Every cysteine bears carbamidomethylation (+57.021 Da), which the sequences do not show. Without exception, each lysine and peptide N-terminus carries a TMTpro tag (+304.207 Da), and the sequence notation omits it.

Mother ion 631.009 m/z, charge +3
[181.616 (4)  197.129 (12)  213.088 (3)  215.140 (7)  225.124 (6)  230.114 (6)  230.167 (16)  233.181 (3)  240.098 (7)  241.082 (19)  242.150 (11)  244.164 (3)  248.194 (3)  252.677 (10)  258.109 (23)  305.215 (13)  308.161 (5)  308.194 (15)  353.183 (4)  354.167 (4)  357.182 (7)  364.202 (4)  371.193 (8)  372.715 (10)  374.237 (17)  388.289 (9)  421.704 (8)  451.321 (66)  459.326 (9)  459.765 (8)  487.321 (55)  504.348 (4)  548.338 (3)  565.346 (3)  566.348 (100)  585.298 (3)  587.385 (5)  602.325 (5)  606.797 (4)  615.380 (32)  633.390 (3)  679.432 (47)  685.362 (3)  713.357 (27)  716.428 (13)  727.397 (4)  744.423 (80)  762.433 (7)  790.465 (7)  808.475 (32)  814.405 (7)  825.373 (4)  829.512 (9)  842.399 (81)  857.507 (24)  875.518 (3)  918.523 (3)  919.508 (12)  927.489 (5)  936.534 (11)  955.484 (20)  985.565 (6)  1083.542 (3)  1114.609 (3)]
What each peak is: 451.321 [y1]; 566.348 [y2]; 679.432 [y3]; 808.475 [y4]; 936.534 [y5]; 585.298 [b2]; 713.357 [b3]; 842.399 [b4]; 955.484 [b5]; 1083.542 [b6]; 548.338 [y2-H2O]; 790.465 [y4-H2O]; 918.523 [y5-H2O]; 919.508 [y5-NH3]; 459.765 [y5-H2O 2+]; 487.321 [b2-H3PO4]; 615.380 [b3-H3PO4]; 744.423 [b4-H3PO4]; 825.373 [b4-NH3]; 857.507 [b5-H3PO4]; 985.565 [b6-H3PO4]; 1114.609 [b7-H3PO4]; 685.362 [a3]; 814.405 [a4]; 927.489 [a5]; 230.114 [int(QE-CO)]; 240.098 [int(QE-H2O)]; 242.150 [int(IQ)]; 258.109 [int(QE)]; 353.183 [int(IQE-H2O)]; 371.193 [int(IQE)]; 305.215 [intact tag]
Sequence: S[+79.9663]IQEIQELDK
Confidence: 0.99
Other candidates: none close
Modifications: phosphorylation on S1 | Explained intensity: 76% | Organism: Mus musculus | Precursor neutral mass: 1890.005 Da

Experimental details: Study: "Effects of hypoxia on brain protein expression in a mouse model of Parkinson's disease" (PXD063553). The sample originates from Mus musculus. Recorded for this sample: strain: C57BL/6J; material: substantia nigra; extract: phosphopeptide enrichment (Fe-NTA); method: TMTpro multiplex, Orbitrap LC-MS/MS; mixed conditions: alpha-synuclein monomer or preformed fibril injection, normoxia (21% oxygen) or hypoxia (11% oxygen). The digest was prepared with trypsin. The peptide ions were fragmented by HCD.